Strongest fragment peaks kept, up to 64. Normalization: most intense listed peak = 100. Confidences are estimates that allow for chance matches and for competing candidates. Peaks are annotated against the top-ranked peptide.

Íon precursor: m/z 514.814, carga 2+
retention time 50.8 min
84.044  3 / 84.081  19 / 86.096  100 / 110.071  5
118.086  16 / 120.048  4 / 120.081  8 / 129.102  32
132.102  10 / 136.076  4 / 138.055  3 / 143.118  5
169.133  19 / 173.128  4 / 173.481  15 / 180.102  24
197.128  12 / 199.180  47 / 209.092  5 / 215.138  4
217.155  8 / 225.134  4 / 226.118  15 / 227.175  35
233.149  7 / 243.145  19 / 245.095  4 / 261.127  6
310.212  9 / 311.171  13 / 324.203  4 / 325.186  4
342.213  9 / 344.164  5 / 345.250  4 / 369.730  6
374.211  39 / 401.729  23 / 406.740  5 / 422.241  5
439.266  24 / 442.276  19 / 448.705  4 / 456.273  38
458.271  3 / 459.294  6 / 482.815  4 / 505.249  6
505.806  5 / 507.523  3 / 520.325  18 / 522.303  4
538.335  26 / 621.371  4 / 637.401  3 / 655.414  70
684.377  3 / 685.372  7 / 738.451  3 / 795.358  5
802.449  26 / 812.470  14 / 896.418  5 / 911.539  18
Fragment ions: Imm-K-NH3 = 84.081; Imm-L/I = 86.096; y(1)+ = 118.086; PV-CO internal = 169.133; PV internal = 197.128; a(2)+ = 199.180; y(2)+ = 217.155; b(2)+ = 227.175; NK internal = 243.145; M[+15.9949]P internal = 245.095; LM[+15.9949] internal = 261.127; b(3)-CH4SO+ = 310.212; PVN internal = 311.171; VNK internal = 342.213; M[+15.9949]PV internal = 344.164; y(3)+ = 345.250; y(7)-CH4SO++ = 369.730; b(3)+ = 374.211; y(7)++ = 401.729; b(7)++ = 406.740; PVNK internal = 439.266; b(8)++ = 456.273; y(8)++ = 458.271; y(4)+ = 459.294; prec-CH4SO++ = 482.815; prec-H2O++ = 505.806; PVNKV internal = 538.335; y(6)+ = 655.414; b(6)+ = 684.377; y(7)-CH4SO+ = 738.451; y(7)+ = 802.449; b(7)+ = 812.470; b(8)+ = 911.539
Hits:
1. ILM[+15.9949]PVNKVV | firm
Mods: oxidation on M3; Formula: C47H85N11O12S; Monoisotopic mass: 1027.6100 Da; Backbone bonds with an ion: 7 of 8; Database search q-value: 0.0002; Source protein: YEATS domain-containing protein 2 (YEATS2, Q9ULM3); Position in protein: 1069-1077; Taxon: Homo sapiens; Measured neutral mass: 1027.613 Da

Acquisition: Sample from Homo sapiens. Recorded for this sample: run type: fraction series; strain: SK-N-MC expressing HLA-A*02:01; material: cells; health: Ewing sarcoma; treatment: interferon gamma; dose: 100 IU/mL; time: 24 h; extract: HLA class I peptides (bb7.2 immunoprecipitation); fraction: 2. No protease step here; the peptides were measured undigested. Instrument and fragmentation method: Orbitrap Fusion, HCD.